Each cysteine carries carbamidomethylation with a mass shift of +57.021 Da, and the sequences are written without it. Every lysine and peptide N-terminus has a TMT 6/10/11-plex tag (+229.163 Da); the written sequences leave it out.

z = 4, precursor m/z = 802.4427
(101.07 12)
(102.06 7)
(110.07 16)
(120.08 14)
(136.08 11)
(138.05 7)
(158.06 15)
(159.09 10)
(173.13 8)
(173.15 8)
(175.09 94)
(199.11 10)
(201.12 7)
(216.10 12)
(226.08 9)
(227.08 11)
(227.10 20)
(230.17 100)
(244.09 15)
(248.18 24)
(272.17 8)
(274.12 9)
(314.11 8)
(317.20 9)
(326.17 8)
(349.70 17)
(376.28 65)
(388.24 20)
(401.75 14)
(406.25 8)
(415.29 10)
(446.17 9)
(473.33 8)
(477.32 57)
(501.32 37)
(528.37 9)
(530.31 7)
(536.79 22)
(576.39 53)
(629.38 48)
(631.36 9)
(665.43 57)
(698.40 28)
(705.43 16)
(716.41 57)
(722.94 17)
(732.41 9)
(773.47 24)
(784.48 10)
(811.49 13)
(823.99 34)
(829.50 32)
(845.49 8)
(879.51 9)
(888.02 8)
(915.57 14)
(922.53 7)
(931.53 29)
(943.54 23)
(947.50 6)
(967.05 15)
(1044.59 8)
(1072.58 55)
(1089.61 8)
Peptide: SALQSINEW(ox)ASQTTDGKLPEVTK
Confidence: fairly high
Next best: none in contention
Elemental formula: C132[13C]12H235N32[15N]3O46
Precursor mass error: -0.7 ppm
Share of listed intensity explained: 78%
Bonds covered: 21 of 22
Protein: Serpin H1 (Serpinh1, P19324)
Organism: Mus musculus
Residues the ladder does not order: G16-K17
Labelled peaks: [(230.17, "tag ion"), (376.28, "y1"), (665.43, "y8 2+"), (477.32, "y2"), (716.41, "b5"), (1072.58, "b8"), (576.39, "y3"), (629.38, "b4"), (501.32, "b3"), (823.99, "y11 2+"), (829.50, "b6"), (931.53, "y13 2+"), (698.40, "b5-H2O"), (773.47, "y10 2+"), (943.54, "b7"), (227.10, "int(PE)"), (388.24, "b2"), (722.94, "y9 2+"), (705.43, "y4"), (244.09, "int(NE)"), (967.05, "y14 2+"), (401.75, "y5 2+"), (915.57, "y6"), (811.49, "b6-H2O"), (101.07, "Imm-Q"), (216.10, "int(QS)"), (784.48, "y5-H2O"), (159.09, "Imm-W"), (199.11, "int(PE-CO)"), (415.29, "int(GK)"), (446.17, "int(NEW(ox))"), (528.37, "int(GKL)"), (631.36, "int(TDGK)"), (274.12, "int(W(ox)A)"), (317.20, "b1"), (226.08, "int(NE-H2O)"), (879.51, "y12-NH3 2+"), (473.33, "a3"), (326.17, "int(PEV)"), (1044.59, "a8"), (888.02, "y12 2+"), (173.13, "int(SI-CO)"), (530.31, "int(DGK)"), (102.06, "Imm-E"), (201.12, "int(SI)"), (922.53, "y13-H2O 2+")]

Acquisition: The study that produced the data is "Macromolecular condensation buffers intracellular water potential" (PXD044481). Derived from Mus musculus. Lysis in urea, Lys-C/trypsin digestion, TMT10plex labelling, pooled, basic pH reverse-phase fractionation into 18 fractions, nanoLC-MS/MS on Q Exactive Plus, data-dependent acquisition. Experimental condition: material: primary lung fibroblasts; tmt channels: control, hypoosmotic, hyperosmotic, low temperature, high temperature (duplicates) mixed in one run. The peptides result from digestion with trypsin. Fragment ions were generated by HCD.